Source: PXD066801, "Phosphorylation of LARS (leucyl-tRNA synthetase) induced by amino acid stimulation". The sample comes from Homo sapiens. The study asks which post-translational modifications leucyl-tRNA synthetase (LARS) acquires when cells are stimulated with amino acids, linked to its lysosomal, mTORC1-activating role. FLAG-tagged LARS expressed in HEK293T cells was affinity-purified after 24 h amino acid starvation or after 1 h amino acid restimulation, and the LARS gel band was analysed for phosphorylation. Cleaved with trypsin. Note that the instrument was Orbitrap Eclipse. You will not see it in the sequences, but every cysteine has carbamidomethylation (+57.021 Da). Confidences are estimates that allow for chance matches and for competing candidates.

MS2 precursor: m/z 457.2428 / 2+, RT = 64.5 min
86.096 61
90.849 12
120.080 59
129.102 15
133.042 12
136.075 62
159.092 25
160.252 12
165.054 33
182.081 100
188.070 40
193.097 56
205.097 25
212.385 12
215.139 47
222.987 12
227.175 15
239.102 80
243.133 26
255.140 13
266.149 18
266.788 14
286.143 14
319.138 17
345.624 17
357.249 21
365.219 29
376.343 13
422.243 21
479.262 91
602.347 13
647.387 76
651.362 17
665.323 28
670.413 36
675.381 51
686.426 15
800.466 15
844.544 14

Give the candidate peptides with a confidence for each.
* PPAVGGPVGY | 99%

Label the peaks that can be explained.
- y1, 182.081
- y2, 239.102
- b3, 266.149
- b4, 365.219
- b5, 422.243
- b6, 479.262
- b8, 675.381
- a8, 647.387
- imm. Y, 136.075

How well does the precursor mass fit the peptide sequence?
Calc. m/z 457.2425, error +0.6 ppm.